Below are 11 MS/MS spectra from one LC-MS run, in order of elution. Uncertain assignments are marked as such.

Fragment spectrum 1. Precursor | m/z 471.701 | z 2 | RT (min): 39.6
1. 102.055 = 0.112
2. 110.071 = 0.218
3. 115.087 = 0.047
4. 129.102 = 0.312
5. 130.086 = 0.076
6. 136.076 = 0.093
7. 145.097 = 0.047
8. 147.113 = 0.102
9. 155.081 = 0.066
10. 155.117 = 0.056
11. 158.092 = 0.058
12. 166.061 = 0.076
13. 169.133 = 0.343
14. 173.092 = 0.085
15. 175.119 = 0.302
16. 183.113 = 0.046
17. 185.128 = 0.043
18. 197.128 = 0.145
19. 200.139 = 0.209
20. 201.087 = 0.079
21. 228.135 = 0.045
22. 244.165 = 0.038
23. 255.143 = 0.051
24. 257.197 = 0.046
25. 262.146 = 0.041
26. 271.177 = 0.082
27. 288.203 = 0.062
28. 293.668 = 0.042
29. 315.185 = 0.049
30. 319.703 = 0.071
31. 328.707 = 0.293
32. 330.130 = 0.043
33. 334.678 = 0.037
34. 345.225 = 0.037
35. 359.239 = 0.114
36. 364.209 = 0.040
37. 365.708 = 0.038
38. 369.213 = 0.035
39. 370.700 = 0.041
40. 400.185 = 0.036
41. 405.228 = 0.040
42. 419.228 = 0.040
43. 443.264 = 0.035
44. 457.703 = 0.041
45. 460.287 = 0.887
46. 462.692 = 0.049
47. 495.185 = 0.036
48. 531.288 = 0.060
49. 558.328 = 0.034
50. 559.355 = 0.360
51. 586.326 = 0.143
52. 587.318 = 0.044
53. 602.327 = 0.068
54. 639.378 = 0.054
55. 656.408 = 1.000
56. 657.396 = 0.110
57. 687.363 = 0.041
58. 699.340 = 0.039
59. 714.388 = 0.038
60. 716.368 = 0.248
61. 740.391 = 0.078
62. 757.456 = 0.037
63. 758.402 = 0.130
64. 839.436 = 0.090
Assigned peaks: -
Best match: no confident match

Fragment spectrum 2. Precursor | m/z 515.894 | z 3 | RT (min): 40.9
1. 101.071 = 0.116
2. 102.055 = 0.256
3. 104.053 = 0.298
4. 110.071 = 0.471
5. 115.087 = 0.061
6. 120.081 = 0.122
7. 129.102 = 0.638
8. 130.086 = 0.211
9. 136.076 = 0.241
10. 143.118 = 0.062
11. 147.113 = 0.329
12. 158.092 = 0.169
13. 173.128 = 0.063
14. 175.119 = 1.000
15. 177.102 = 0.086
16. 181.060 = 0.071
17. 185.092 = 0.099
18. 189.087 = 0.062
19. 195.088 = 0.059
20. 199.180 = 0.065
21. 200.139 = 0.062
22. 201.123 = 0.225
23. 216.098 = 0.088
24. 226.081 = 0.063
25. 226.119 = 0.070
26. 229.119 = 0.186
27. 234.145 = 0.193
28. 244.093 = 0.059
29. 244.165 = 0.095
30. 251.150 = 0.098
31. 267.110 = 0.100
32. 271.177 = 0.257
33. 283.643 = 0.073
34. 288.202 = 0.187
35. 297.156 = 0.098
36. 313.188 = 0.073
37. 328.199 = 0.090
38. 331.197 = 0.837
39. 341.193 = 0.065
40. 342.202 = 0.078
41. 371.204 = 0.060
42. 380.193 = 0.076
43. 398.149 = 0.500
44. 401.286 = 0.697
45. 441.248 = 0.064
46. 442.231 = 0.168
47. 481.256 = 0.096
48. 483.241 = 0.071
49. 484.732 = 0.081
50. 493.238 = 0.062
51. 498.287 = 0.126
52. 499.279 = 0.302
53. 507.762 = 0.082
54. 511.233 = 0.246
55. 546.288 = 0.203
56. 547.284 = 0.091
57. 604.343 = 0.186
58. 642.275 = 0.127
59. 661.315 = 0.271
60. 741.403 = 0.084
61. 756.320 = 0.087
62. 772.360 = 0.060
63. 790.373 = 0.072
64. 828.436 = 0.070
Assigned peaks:
* 101.071 = Imm-Q
* 102.055 = Imm-E
* 104.053 = Imm-M
* 110.071 = Imm-H
* 129.102 = y1-H2O
* 130.086 = y1-NH3
* 147.113 = y1
* 234.145 = y2
* 313.188 = y3-H2O
* 331.197 = y3
* 380.193 = int(EHI)
* 398.149 = b3
* 441.248 = y4-H2O
* 442.231 = y4-NH3
* 483.241 = a4
* 511.233 = b4
* 546.288 = y5
* 642.275 = b5
* 661.315 = y6
* 756.320 = b6
Best match: MEHIMNEN(deam)SQPSK
Reliability: 99%
Explained intensity: 46%; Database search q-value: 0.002

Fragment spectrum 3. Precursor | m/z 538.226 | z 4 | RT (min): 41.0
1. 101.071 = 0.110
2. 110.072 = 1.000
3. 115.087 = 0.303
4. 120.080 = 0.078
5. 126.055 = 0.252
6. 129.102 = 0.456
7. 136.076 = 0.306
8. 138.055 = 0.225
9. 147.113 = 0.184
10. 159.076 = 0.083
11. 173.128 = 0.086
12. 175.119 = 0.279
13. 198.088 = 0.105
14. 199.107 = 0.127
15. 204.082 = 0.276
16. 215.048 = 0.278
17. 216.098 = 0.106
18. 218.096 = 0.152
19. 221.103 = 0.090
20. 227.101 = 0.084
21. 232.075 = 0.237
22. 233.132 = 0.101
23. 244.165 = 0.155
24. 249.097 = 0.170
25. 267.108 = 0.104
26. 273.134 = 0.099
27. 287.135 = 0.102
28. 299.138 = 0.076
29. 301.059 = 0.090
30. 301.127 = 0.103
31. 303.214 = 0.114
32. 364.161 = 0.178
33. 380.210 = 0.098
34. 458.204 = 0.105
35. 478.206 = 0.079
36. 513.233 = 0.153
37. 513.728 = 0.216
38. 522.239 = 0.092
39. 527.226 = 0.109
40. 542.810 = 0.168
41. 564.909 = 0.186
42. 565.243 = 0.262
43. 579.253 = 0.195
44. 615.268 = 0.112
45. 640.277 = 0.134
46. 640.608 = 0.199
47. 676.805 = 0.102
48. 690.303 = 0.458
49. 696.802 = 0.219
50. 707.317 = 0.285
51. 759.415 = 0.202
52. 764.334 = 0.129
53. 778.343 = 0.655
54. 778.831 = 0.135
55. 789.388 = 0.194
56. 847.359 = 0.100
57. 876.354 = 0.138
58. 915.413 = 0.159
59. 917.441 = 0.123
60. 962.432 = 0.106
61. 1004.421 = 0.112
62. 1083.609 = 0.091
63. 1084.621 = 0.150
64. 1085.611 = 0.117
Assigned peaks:
* 101.071 = Imm-Q
* 110.072 = Imm-H
* 136.076 = Imm-Y
* 175.119 = y1
* 199.107 = int(PE-CO)
* 204.082 = a2
* 227.101 = int(PE)
* 232.075 = b2
* 249.097 = int(EH-H2O)
* 267.108 = int(EH)
* 301.127 = a3
* 364.161 = int(PEH)
* 458.204 = y7++
* 478.206 = y3
* 513.233 = y8-H2O++
* 513.728 = y8-NH3++
* 522.239 = y8++
* 527.226 = int(PEHY)
* 564.909 = y13+++
* 565.243 = y13+++ iso1
* 579.253 = y4
* 615.268 = y10++
* 640.277 = y15+++
* 640.608 = y15+++ iso1
* 696.802 = y11++
* 707.317 = y5
* 778.343 = y6
* 915.413 = y7
Best match: AC(cam)PEHYYADQHAQTC(cam)E(me)R
Reliability: 90%
Explained intensity: 52%; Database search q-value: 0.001

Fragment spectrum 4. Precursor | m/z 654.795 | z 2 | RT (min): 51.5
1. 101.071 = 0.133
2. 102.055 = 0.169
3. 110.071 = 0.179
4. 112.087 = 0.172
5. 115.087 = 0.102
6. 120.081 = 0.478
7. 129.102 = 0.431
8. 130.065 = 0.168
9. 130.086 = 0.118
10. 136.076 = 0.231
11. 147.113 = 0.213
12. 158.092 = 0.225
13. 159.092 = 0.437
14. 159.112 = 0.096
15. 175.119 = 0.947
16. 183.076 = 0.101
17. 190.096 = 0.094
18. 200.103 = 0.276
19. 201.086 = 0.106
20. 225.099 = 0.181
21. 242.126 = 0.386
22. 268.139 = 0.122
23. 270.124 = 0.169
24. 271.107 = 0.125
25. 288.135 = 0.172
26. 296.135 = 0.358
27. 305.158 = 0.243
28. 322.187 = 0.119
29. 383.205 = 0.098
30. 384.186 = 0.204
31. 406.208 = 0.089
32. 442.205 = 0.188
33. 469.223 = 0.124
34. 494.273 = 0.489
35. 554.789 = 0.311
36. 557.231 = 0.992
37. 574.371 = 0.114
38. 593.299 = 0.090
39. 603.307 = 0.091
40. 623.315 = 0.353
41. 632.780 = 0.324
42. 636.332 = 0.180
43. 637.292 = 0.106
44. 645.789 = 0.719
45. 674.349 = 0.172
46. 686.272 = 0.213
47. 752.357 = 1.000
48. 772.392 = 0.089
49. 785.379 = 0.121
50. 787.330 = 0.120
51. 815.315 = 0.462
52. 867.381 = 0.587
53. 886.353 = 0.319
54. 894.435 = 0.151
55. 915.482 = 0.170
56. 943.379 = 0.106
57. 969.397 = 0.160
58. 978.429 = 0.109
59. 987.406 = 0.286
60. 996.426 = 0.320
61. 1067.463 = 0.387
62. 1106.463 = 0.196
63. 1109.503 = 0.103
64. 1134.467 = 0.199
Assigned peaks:
* 102.055 = Imm-E
* 112.087 = Imm-R-NH3
* 120.081 = Imm-F
* 158.092 = y1-NH3
* 175.119 = y1
* 183.076 = int(AE-H2O)
* 201.086 = int(AE)
* 225.099 = b2-NH3
* 242.126 = b2
* 296.135 = b3-NH3
* 305.158 = y2-NH3
* 322.187 = y2
* 406.208 = y3-NH3
* 442.205 = b4
* 494.273 = y4
* 557.231 = b5
* 623.315 = y5
* 645.789 = p-H2O++
* 686.272 = b6
* 752.357 = y6
* 815.315 = b7
* 867.381 = y7
* 886.353 = b8
* 969.397 = b9-H2O
* 987.406 = b9
* 996.426 = y8
* 1067.463 = y9
* 1134.467 = b10
Best match: (fo)-GRAEDEEATFR
Reliability: 85%
Lower-ranked matches: anything else, probability 15%
Explained intensity: 63%; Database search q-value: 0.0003

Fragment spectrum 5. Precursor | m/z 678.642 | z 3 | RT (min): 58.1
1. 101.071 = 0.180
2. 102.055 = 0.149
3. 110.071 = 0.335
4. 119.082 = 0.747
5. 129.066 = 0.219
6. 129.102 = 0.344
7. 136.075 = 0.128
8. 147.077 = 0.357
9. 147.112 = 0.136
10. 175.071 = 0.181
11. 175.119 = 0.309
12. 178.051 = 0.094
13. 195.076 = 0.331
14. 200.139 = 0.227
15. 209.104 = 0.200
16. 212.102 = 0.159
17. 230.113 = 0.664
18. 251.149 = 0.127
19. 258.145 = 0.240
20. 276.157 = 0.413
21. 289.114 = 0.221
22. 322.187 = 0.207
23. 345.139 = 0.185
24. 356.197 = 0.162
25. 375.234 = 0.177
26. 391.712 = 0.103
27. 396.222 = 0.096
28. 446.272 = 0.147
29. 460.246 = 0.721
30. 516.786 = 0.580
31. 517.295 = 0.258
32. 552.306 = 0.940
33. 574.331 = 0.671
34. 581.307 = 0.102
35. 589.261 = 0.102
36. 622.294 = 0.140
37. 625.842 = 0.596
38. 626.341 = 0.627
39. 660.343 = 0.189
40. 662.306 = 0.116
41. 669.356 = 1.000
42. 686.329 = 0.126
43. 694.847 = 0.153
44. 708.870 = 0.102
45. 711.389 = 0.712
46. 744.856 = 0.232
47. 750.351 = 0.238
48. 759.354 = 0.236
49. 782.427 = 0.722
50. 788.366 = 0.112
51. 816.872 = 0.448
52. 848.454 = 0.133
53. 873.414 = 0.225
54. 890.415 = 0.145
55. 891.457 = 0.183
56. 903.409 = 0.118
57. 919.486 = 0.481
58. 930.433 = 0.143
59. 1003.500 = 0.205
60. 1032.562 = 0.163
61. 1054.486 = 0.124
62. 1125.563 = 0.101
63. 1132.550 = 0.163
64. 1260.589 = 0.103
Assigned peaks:
* 101.071 = Imm-Q
* 110.071 = Imm-H
* 129.066 = int(GA)
* 175.119 = y1
* 209.104 = int(HA)
* 212.102 = b2-H2O
* 230.113 = b2
* 251.149 = int(LH)
* 322.187 = int(ALH)
* 345.139 = b3
* 356.197 = y7++
* 375.234 = y3
* 391.712 = y8++
* 446.272 = y4
* 460.246 = y9++
* 516.786 = y10++
* 552.306 = y11++
* 574.331 = y6
* 625.842 = y12++
* 626.341 = y12++ iso1
* 660.343 = y13-H2O++
* 669.356 = y13++
* 711.389 = y7
* 744.856 = y14++
* 782.427 = y8
* 788.366 = y15++
* 919.486 = y9
* 1032.562 = y10
Best match: TQDNSC(triox)SFALHAHGAAVTR
Reliability: 90%
Explained intensity: 60%; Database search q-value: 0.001

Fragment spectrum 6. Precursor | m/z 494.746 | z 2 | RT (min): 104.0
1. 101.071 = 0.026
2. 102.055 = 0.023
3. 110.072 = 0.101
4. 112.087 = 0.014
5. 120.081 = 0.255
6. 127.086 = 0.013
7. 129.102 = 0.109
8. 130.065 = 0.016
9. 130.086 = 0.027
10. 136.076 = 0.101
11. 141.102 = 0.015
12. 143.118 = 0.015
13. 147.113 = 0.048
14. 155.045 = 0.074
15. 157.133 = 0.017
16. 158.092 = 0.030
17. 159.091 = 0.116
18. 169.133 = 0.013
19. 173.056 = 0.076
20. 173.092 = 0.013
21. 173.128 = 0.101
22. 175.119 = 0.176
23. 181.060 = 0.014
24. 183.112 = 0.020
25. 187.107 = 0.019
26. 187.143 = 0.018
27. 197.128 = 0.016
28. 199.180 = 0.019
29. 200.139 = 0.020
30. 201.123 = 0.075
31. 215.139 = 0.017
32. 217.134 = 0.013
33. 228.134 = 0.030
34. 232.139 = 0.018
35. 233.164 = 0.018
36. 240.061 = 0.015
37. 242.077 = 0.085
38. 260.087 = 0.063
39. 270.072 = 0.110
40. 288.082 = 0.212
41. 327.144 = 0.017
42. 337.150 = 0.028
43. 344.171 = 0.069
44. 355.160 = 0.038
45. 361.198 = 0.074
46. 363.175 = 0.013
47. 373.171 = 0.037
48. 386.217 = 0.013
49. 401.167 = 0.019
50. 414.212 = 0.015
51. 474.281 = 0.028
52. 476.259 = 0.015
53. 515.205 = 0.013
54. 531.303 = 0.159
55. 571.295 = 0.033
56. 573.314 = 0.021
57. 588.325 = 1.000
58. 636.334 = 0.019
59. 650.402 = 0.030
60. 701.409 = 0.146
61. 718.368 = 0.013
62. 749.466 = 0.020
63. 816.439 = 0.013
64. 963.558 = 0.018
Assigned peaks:
* 112.087 = Imm-R-NH3
* 155.045 = b2-H2O
* 158.092 = y1-NH3
* 159.091 = Imm-W
* 173.056 = b2
* 175.119 = y1
* 228.134 = int(IGG)
* 260.087 = a3
* 270.072 = b3-H2O
* 288.082 = b3
* 344.171 = y2-NH3
* 361.198 = y2
* 373.171 = a4
* 401.167 = b4
* 414.212 = int(GGLW)
* 474.281 = y3
* 515.205 = b6
* 531.303 = y4
* 571.295 = y5-NH3
* 588.325 = y5
* 701.409 = y6
* 816.439 = y7
Best match: (fo)-SGDIGGLWR
Reliability: 65%
Lower-ranked matches: S(fo)GDIGGLWR, probability 25%
The peaks do not settle the modification site.

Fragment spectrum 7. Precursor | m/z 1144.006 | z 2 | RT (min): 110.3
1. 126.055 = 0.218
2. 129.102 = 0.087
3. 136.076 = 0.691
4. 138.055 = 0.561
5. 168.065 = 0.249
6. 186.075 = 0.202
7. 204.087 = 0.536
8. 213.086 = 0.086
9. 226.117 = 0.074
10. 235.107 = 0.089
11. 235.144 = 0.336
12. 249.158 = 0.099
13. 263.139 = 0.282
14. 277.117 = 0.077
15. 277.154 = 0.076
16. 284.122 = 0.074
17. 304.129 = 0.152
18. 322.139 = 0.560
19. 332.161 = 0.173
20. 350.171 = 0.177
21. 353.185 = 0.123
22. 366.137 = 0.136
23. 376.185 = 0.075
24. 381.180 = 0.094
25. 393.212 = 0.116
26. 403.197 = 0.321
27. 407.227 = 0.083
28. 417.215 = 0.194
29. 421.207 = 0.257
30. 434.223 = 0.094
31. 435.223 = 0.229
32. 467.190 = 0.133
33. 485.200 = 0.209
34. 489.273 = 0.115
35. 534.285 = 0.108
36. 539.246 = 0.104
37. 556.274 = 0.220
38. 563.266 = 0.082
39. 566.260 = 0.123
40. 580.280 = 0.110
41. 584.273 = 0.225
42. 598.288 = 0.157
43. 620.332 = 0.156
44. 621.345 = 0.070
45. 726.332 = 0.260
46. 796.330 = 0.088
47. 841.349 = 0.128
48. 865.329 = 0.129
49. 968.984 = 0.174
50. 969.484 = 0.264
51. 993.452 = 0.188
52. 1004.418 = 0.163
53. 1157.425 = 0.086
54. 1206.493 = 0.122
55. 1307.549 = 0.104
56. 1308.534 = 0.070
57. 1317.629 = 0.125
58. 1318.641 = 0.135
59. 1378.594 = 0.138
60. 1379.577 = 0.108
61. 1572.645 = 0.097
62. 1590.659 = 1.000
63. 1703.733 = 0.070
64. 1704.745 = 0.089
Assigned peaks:
* 129.102 = y1-H2O
* 136.076 = Imm-Y
* 213.086 = int(PD)
* 235.107 = int(AY)
* 235.144 = a2
* 249.158 = int(YI-CO)
* 263.139 = b2
* 277.154 = int(YI)
* 284.122 = int(PDA)
* 304.129 = int(TW(ox))
* 322.139 = int(SAY)
* 332.161 = b3-H2O
* 350.171 = b3
* 393.212 = a4
* 403.197 = b4-H2O
* 421.207 = b4
* 434.223 = y4
* 435.223 = int(SAYI)
* 467.190 = int(TW(ox)Y)
* 556.274 = a5
* 563.266 = y5
* 566.260 = b5-H2O
* 584.273 = b5
* 726.332 = y6
* 841.349 = y7
* 1004.418 = y8
* 1206.493 = y9
* 1307.549 = y10
* 1378.594 = y11
* 1572.645 = y13-H2O
* 1590.659 = y13
* 1703.733 = y14
* 1704.745 = y14 iso1
Best match: YVSAYIPDATW(ox)YDYETGEK
Reliability: 75%
Lower-ranked matches: anything else, probability 25%

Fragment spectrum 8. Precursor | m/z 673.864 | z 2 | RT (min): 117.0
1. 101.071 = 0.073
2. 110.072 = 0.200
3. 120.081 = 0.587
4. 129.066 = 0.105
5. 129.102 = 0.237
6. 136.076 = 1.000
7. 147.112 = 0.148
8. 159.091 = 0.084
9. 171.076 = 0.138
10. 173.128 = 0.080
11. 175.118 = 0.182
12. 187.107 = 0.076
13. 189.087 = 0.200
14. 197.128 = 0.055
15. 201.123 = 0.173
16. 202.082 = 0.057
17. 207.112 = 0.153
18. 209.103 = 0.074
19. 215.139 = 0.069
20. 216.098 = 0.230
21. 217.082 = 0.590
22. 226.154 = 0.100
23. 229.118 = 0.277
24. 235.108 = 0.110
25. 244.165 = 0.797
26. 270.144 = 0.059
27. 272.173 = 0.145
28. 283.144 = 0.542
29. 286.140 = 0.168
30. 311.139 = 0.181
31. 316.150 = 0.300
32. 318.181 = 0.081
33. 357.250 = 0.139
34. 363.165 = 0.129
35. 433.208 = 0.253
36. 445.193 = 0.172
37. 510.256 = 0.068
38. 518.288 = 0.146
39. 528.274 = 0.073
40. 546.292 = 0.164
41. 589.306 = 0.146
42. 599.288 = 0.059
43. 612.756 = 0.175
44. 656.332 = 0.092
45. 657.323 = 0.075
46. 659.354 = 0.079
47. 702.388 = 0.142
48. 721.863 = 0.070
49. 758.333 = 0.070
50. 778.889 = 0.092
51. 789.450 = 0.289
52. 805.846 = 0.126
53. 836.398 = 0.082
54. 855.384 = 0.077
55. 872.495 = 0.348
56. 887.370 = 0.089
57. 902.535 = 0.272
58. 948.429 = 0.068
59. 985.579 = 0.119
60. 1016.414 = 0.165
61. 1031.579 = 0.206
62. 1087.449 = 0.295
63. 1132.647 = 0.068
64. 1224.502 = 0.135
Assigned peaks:
* 120.081 = Imm-F
* 129.102 = y1-H2O
* 147.112 = y1
* 189.087 = a2
* 217.082 = b2
* 226.154 = y2-H2O
* 244.165 = y2
* 286.140 = int(IN(deam)G)
* 316.150 = b3
* 318.181 = int(GLF)
* 357.250 = y3
* 433.208 = int(N(deam)GLF)
* 445.193 = b4
* 789.450 = y7
* 902.535 = y8
* 1031.579 = y9
Best match: TDVEIN(deam)GLFIPK
Reliability: 95%
Explained intensity: 39%; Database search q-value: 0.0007

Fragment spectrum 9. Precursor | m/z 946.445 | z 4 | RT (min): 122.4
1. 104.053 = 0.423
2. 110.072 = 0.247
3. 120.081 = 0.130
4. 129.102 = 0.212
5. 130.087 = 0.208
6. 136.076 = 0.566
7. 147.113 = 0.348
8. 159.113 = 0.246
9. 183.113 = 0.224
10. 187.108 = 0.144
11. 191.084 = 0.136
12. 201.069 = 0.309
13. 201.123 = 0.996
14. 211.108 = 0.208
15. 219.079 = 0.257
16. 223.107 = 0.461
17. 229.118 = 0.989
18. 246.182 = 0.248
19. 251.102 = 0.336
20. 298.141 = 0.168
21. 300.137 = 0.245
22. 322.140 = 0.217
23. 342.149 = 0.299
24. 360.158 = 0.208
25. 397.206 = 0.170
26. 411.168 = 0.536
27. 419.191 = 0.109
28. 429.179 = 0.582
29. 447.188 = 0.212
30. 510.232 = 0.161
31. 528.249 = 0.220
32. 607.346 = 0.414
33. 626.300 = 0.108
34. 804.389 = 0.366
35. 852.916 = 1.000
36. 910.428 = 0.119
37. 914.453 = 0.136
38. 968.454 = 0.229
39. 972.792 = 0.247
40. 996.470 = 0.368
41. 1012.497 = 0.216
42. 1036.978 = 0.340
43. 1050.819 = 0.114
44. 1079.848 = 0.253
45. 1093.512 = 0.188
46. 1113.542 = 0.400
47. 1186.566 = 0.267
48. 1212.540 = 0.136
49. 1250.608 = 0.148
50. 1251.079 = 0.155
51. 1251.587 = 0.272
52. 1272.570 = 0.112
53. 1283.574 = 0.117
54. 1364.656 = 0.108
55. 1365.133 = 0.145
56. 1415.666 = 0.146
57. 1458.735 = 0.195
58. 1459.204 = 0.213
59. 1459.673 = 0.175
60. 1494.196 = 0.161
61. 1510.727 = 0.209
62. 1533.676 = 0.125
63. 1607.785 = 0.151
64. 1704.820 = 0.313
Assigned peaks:
* 104.053 = Imm-M
* 110.072 = Imm-H
* 120.081 = Imm-F
* 129.102 = y1-H2O
* 130.087 = y1-NH3
* 136.076 = Imm-Y
* 147.113 = y1
* 159.113 = int(SV-CO)
* 187.108 = int(SV)
* 191.084 = int(MS-CO)
* 201.069 = int(MS-H2O)
* 201.123 = a2
* 211.108 = b2-H2O
* 219.079 = int(MS)
* 223.107 = int(SY-CO)
* 229.118 = b2
* 246.182 = y2
* 251.102 = int(SY)
* 322.140 = int(SYA)
* 342.149 = b3-H2O
* 360.158 = b3
* 429.179 = b4-H2O
* 447.188 = b4
* 528.249 = b5-H2O
* 607.346 = y5
* 804.389 = y13++
* 852.916 = y14++
* 968.454 = y16++
* 972.792 = y24+++
* 996.470 = y25+++
* 1012.497 = y8
* 1036.978 = y17++
* 1050.819 = y26+++
* 1079.848 = y27+++
* 1093.512 = y18++
* 1113.542 = y9
* 1186.566 = y19++
* 1250.608 = y10
* 1251.079 = y20++
* 1251.587 = y20++ iso1
* 1364.656 = y22++
* 1459.673 = b25++
* 1494.196 = y25++
* 1510.727 = y12
* 1607.785 = y13
* 1704.820 = y14
Best match: EVMSVSYASTNLEWLHGC(pam)PPPYHTFEEPTYVK
Reliability: 75%
Lower-ranked matches: anything else, probability 25%

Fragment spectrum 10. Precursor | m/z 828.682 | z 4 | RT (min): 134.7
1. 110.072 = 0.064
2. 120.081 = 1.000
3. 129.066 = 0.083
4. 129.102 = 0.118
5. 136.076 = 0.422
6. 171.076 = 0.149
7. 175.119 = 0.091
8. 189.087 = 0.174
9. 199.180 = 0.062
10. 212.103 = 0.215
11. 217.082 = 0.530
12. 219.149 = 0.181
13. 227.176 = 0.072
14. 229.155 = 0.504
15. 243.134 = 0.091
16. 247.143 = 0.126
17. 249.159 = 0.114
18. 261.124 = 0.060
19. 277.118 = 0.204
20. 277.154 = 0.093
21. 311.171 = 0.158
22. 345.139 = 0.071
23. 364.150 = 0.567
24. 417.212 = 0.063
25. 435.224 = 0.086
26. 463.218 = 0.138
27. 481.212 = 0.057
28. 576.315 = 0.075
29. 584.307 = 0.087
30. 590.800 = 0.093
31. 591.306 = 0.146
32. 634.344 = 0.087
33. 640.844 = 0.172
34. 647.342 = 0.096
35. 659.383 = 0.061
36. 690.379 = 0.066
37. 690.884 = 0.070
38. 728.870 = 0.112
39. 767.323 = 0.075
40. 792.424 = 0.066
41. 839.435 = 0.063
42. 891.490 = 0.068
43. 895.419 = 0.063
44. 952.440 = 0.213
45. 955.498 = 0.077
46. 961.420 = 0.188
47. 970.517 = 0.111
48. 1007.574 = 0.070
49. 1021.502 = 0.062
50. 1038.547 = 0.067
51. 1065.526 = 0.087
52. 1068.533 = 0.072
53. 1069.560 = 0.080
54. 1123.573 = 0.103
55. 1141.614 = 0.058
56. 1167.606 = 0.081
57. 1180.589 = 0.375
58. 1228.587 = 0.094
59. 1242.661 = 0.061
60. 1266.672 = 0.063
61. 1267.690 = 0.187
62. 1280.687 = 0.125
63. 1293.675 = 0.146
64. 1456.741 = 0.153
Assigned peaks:
* 110.072 = Imm-H
* 120.081 = Imm-F
* 136.076 = Imm-Y
* 189.087 = a2
* 212.103 = int(PN)
* 217.082 = b2
* 219.149 = int(FV-CO)
* 229.155 = y2
* 243.134 = int(LE)
* 247.143 = int(FV)
* 249.159 = int(IY-CO)
* 277.118 = int(EF)
* 277.154 = int(IY)
* 311.171 = int(PNV)
* 364.150 = b3
* 435.224 = a4
* 463.218 = b4
* 590.800 = y11++
* 647.342 = y12++
* 728.870 = y13++
* 1123.573 = y10
* 1180.589 = y11
* 1293.675 = y12
* 1456.741 = y13
Best match: TDFVLEFPRPVMPNVIYIGGINC(cam)HQGKPL
Reliability: 90%
Explained intensity: 61%; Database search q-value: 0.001

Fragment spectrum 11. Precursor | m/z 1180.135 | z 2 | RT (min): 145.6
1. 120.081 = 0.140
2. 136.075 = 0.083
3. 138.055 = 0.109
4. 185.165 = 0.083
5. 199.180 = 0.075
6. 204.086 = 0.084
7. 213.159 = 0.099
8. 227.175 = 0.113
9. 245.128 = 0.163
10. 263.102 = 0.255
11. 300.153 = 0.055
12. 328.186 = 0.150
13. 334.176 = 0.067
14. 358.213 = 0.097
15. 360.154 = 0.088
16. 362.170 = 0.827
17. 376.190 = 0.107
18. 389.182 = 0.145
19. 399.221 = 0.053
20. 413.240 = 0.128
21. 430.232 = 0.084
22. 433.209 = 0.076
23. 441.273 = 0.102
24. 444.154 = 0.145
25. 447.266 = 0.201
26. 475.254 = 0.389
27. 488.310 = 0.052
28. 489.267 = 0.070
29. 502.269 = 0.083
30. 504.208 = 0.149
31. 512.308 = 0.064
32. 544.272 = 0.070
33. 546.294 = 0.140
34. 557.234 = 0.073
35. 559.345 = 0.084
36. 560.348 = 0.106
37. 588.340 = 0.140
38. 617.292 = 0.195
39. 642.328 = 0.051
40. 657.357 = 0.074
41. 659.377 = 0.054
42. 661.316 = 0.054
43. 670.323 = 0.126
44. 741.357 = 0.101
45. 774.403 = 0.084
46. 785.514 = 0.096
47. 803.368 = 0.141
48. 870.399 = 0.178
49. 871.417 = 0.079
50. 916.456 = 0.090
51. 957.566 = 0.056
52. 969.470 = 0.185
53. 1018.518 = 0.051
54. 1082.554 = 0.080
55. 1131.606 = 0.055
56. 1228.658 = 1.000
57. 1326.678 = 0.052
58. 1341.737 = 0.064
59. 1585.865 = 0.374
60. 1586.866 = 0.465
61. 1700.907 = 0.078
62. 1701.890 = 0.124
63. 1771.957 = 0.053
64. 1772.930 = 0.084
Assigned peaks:
* 120.081 = Imm-F
* 185.165 = int(VI-CO)
* 199.180 = int(IL-CO)
* 213.159 = int(VI)
* 227.175 = int(IL)
* 245.128 = int(PF)
* 263.102 = b2
* 300.153 = int(LAD)
* 328.186 = int(DVI)
* 334.176 = a3
* 358.213 = int(PFI)
* 360.154 = int(DPF)
* 362.170 = b3
* 399.221 = int(GDLL)
* 413.240 = int(ILAD)
* 441.273 = int(DVIL)
* 444.154 = int(PC(pam)GD)
* 475.254 = b4
* 488.310 = y4
* 557.234 = int(PC(pam)GDL)
* 559.345 = y5
* 560.348 = a5
* 588.340 = b5
* 659.377 = b6
* 670.323 = int(PC(pam)GDLL)
* 774.403 = b7
* 785.514 = y7
* 957.566 = y9
* 1018.518 = b9
* 1131.606 = b10
* 1228.658 = b11
* 1341.737 = y12
* 1585.865 = y14
* 1586.866 = y14 iso1
* 1700.907 = y15
Best match: FDVILADPFIPC(pam)GDLLAEVLK
Reliability: 75%
Lower-ranked matches: anything else, probability 25%

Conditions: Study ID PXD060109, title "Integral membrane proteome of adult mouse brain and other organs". Organism of origin: Mus musculus. Sample details: genotype: wild type; material: intestine; extract: integral membrane fraction (carbonate-extracted); time: adult. The proteins had been digested by trypsin.